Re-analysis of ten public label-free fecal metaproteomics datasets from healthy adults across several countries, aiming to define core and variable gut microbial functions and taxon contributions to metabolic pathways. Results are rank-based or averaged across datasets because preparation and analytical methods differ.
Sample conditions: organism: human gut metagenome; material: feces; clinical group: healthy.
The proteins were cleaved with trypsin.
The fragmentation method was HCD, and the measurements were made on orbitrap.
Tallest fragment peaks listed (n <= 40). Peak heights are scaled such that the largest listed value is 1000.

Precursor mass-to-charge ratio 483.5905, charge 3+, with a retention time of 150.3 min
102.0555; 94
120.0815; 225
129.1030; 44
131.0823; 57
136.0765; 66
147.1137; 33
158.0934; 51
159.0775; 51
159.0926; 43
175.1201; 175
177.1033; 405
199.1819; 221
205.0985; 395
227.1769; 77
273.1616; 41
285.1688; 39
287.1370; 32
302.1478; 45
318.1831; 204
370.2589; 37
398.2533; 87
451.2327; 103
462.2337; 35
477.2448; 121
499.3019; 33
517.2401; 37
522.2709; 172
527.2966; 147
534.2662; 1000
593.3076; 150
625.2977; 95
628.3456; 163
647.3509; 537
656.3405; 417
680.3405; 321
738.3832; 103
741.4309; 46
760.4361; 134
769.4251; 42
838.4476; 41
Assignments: 175.1201 is y_1, 451.2327 is y_3, 522.2709 is y_4, 593.3076 is y_5, 680.3405 is y_6, 285.1688 is b_2, 398.2533 is b_3, 527.2966 is b_4, 656.3405 is b_5, 769.4251 is b_6, 158.0934 is y_1-NH3, 287.1370 is y_2-NH3, 838.4476 is b_7-H2O, 370.2589 is a_3, 499.3019 is a_4, 628.3456 is a_5, 741.4309 is a_6, 102.0555 is immonium E, 120.0815 is immonium F
ID: RQIEEISAAFER (near certain, 99%)
Formula: C62H101N19O21
Bond coverage: 9 of 11
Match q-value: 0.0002
Order not fixed by the main ion series: R1-Q2, F10-E11
Further peaks fit a co-eluting peptide: GFLIGGTSGR, 2+, precursor 482.76. Ions: 205.0985 is b_2, 318.1831 is b_3, 477.2448 is y_5, 534.2662 is y_6, 647.3509 is y_7, 760.4361 is y_8